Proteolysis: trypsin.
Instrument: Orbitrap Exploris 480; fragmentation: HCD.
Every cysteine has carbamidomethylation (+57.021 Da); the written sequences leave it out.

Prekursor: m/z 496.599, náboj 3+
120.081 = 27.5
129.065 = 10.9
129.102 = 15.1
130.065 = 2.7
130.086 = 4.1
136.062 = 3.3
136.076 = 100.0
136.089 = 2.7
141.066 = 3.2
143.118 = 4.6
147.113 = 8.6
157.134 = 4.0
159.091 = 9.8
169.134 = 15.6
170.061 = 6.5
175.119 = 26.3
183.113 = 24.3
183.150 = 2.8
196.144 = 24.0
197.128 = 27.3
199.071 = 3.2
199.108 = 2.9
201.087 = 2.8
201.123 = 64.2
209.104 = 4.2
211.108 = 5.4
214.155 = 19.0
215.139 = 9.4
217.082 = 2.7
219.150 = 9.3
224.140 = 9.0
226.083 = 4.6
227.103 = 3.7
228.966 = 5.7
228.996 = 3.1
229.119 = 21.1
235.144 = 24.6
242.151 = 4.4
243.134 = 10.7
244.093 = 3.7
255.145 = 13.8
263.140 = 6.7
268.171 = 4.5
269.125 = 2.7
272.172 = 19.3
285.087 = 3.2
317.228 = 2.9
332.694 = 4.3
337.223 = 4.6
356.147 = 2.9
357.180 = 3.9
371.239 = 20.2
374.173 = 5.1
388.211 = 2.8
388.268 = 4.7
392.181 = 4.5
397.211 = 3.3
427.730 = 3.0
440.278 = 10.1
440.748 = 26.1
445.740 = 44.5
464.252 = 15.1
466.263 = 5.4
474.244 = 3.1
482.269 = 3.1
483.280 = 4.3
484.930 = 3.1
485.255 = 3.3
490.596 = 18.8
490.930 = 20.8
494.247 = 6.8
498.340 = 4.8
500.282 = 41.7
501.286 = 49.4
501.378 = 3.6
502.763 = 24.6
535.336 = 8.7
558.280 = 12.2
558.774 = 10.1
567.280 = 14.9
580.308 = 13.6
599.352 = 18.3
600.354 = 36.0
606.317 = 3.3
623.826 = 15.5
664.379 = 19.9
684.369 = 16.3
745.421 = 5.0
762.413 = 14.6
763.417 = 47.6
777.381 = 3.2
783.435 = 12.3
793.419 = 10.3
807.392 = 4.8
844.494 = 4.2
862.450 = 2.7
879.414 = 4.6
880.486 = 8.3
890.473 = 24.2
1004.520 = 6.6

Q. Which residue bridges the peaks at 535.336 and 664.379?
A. With a residue mass of 129.043, glutamate (E) matches the gap of 129.043.

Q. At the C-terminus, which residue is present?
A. R = arginine.

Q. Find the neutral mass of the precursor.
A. 1486.775 Da, calculated as (m/z − 1.00728) × 3.

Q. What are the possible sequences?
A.
* QILENPEEFAK(+14.02)R	good

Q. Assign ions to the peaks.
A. imm(F) (120.081) | y1 (175.119) | a2 (214.155) | b2-18 (224.140) | b2 (242.151) | y4(2+) (268.171) | y2 (317.228) | y5(2+) (332.694) | b3-18 (337.223) | internal PEE (356.147) | internal LEN (357.180) | y3-17 (371.239) | y6-18(2+) (388.211) | y3 (388.268) | y6(2+) (397.211) | y7(2+) (445.740) | b4-18 (466.263) | prec-18(3+) (490.596) | prec-17(3+) (490.930) | y8-17(2+) (494.247) | y8(2+) (502.763) | y4 (535.336) | y9-18(2+) (558.280) | y9-17(2+) (558.774) | y9(2+) (567.280) | b5-18 (580.308) | y10(2+) (623.826) | y5 (664.379) | y6 (793.419) | b7-17 (807.392) | y7 (890.473) | y8 (1004.520)

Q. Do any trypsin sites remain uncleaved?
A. There are none.

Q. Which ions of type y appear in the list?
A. y1, y2, y3, y4, y5, y6, y7, y8, y9 and y10.